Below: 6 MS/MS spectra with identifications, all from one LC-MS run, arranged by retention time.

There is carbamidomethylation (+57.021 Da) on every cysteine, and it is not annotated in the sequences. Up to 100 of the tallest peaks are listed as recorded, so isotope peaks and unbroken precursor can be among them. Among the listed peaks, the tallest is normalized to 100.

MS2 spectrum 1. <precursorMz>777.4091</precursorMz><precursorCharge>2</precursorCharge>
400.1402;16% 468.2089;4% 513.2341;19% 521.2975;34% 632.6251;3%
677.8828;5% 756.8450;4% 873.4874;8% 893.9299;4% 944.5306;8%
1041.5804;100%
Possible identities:
* (-17.03)-QSSNLPAGSGQLKAGR (90%)
Explained peaks: y11+ = 1041.5804, y11++ = 521.2975, b5+ = 513.2341, b4+ = 400.1402, y10+ = 944.5306, y9+ = 873.4874

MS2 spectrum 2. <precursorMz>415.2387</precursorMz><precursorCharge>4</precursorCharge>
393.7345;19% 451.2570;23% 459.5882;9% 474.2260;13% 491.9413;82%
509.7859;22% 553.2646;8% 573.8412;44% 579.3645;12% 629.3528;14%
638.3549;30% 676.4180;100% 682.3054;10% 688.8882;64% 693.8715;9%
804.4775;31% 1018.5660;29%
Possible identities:
* ALPTEKDVQPKIYR (99%)
Explained peaks: y5+ = 676.4180, y12+++ = 491.9413, y11++ = 688.8882, y9++ = 573.8412, y6+ = 804.4775, y10++ = 638.3549, y8+ = 1018.5660, y8++ = 509.7859, y10-H2O++ = 629.3528, y4+ = 579.3645, y11+++ = 459.5882

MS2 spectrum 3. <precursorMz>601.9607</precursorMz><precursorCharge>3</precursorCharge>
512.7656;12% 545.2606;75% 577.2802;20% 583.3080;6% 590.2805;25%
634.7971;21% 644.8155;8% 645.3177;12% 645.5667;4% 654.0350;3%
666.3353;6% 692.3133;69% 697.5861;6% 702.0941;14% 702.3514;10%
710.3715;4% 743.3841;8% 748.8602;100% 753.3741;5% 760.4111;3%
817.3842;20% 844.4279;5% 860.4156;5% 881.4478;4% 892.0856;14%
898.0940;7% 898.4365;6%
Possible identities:
* GLHLDDEYTASVGRDR (90%)
Explained peaks: y13++ = 748.8602, y14+++ = 545.2606, y12++ = 692.3133, y11++ = 634.7971, y14++ = 817.3842, y10++ = 577.2802, y9++ = 512.7656, y7-NH3+ = 743.3841, y8-NH3+ = 844.4279, y7+ = 760.4111

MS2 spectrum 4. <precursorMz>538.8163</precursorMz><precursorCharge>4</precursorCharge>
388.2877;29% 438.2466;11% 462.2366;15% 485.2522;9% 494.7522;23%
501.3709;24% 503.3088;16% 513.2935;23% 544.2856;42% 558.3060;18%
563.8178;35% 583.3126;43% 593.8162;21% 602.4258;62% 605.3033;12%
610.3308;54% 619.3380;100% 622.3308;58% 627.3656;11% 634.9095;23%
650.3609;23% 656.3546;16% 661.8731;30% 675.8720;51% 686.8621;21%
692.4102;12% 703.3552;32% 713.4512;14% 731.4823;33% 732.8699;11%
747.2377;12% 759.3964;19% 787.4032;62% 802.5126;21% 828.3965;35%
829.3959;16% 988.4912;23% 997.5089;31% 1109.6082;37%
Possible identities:
* (-17.03)-QTIKEFGPPKQIAETLIKK (99%)
Explained peaks: b11++ = 619.3380, y5+ = 602.4258, b7+ = 787.4032, b11-H2O++ = 610.3308, b12++ = 675.8720, b5+ = 583.3126, b10+ = 1109.6082, y6+ = 731.4823, y3+ = 388.2877, y4+ = 501.3709, y11++ = 634.9095, y7+ = 802.5126, int(KEFG) = 462.2366, y6-H2O+ = 713.4512

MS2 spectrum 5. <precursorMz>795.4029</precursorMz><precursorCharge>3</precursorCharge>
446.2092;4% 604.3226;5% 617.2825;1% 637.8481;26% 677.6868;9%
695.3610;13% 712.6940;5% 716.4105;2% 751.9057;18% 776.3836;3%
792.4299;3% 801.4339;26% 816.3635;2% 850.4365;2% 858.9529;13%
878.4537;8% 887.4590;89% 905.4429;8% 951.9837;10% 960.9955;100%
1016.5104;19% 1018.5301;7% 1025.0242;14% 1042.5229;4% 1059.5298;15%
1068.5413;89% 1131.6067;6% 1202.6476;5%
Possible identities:
* TFSQFGDVIDSKIINDRESGR (99%)
Explained peaks: y17++ = 960.9955, y19++ = 1068.5413, y16++ = 887.4590, y11++ = 637.8481, y14++ = 801.4339, y18-NH3++ = 1016.5104, y13++ = 751.9057, y19-H2O++ = 1059.5298, y18++ = 1025.0242, y12++ = 695.3610, y15++ = 858.9529, y17-H2O++ = 951.9837, y16-H2O++ = 878.4537, y5+ = 604.3226, y19+++ = 712.6940, y9-NH3+ = 1042.5229, b4-H2O+ = 446.2092, y14-H2O++ = 792.4299, y15-NH3++ = 850.4365, y7-NH3+ = 816.3635

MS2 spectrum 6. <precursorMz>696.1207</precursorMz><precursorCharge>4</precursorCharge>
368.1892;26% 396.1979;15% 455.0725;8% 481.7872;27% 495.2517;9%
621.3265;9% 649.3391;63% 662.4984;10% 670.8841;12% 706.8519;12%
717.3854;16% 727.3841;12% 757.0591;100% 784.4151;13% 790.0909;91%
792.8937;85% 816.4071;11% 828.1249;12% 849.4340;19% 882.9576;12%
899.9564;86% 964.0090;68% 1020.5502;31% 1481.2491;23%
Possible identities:
* EGNIVTQIKTLATDGYDAVQIGYRR (90%)
Explained peaks: y21+++ = 790.0909, y16++ = 899.9564, y14++ = 792.8937, y17++ = 964.0090, y11++ = 649.3391, y18++ = 1020.5502, y8++ = 481.7872, y15++ = 849.4340, y12++ = 706.8519, b5-H2O+ = 495.2517

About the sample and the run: Source species: Arabidopsis thaliana. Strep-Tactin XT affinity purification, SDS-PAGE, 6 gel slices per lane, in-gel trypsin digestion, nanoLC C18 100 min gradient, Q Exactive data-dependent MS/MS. Experimental condition: material: rosette leaf, StrepTactin affinity eluate. Digestion protease: trypsin. The spectra were recorded on Q Exactive.